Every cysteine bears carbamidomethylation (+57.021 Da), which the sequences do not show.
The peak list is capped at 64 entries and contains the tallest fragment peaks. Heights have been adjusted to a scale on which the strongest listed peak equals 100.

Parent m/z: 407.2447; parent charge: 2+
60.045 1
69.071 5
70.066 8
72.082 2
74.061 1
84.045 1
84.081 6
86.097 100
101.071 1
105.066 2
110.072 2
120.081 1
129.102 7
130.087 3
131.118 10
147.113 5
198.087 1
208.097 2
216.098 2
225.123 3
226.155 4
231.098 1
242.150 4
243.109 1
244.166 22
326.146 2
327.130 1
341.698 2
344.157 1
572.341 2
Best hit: IQNTLPK
How sure: 95%
Runners-up: none
Modified residues: none
Monoisotopic mass: 812.4756 Da
Explained intensity: 87%
Bonds covered: 3 of 6
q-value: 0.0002
Observed mass: 812.475 Da
Order taken from the database: I1-Q2, N3-L5
Assignments: 147.113 (y1), 244.166 (y2), 572.341 (y5), 242.150 (b2), 129.102 (y1-H2O), 130.087 (y1-NH3), 226.155 (y2-H2O), 341.698 (y6-H2O(2+)), 225.123 (b2-NH3), 198.087 (internal NT-H2O), 216.098 (internal NT), 243.109 (internal QN), 326.146 (internal QNT-H2O), 344.157 (internal QNT), 70.066 (imm(P)), 74.061 (imm(T)), 84.045 (imm(Q-NH3)), 84.081 (imm(K-NH3)), 86.097 (imm(L/I)), 101.071 (imm(Q))

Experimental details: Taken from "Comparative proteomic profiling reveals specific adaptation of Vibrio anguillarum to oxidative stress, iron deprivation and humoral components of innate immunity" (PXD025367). Protein cleavage by trypsin. Setup: Q Exactive, HCD.